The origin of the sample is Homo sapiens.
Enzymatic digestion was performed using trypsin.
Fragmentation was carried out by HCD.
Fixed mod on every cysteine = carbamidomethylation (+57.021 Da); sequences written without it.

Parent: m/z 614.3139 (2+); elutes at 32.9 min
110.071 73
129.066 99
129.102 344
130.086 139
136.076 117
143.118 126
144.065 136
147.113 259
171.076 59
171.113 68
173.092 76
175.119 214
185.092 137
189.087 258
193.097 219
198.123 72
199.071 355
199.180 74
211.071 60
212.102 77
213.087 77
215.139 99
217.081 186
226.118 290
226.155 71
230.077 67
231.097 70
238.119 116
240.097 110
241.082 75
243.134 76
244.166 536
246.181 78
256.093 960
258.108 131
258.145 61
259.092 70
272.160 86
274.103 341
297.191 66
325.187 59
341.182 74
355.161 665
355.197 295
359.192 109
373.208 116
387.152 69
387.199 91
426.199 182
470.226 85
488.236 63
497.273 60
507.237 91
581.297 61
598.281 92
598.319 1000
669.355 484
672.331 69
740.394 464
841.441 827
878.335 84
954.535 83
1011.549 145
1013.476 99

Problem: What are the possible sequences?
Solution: DTGLTAAPQEPK (near certain)

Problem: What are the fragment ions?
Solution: 129.102 = y1-H2O; 130.086 = y1-NH3; 143.118 = int. GL-CO; 147.113 = y1; 171.113 = int. GL; 173.092 = int. TA; 189.087 = a2; 198.123 = int. PQ-CO; 199.071 = b2-H2O; 215.139 = int. LT; 217.081 = b2; 226.118 = int. PQ; 226.155 = y2-H2O; 240.097 = int. QE-H2O; 244.166 = y2; 256.093 = b3-H2O; 258.108 = int. QE; 272.160 = int. TGL; 274.103 = b3; 341.182 = int. TAAP; 355.161 = int. PQE; 355.197 = y3-H2O; 373.208 = y3; 426.199 = int. APQE; 470.226 = b5-H2O; 488.236 = b5; 497.273 = y10-H2O²⁺; 581.297 = y5-NH3; 598.319 = y5; 669.355 = y6; 740.394 = y7; 841.441 = y8; 1011.549 = y10

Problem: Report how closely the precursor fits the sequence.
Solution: The theoretical m/z is 614.3144, which gives an error of -0.8 ppm.